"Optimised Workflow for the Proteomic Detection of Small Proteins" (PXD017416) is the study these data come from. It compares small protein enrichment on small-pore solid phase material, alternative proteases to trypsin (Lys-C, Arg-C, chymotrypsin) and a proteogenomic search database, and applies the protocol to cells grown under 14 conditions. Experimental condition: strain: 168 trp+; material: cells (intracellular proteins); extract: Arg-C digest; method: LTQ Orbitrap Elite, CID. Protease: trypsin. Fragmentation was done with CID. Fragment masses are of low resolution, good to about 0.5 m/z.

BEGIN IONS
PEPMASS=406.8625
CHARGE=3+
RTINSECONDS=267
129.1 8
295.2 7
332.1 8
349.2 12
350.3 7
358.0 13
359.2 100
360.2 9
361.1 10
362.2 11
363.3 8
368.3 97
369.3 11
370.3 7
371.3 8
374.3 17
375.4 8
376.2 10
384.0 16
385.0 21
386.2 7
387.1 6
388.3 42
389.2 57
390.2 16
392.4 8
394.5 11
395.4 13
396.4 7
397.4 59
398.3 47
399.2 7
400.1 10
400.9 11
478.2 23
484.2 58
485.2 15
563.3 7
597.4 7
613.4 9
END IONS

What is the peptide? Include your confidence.
DRPDEKESSR
ID confidence: high

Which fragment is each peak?
y3 349.2 | y4 478.2 | y6++ 368.3 | b4 484.2 | b5 613.4 | b6++ 371.3 | b6-H2O++ 362.2 | precursor-H2O+++ 400.9 | b4 isotope 485.2

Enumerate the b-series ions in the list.
b4, b5 and b6.

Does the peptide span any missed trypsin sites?
1 found, after K6.

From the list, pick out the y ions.
y3, y4 and y6.

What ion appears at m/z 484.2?
The ion b4 gives the peak at m/z 484.2; it corresponds to the first 4 residues (DRPD), charge 1+.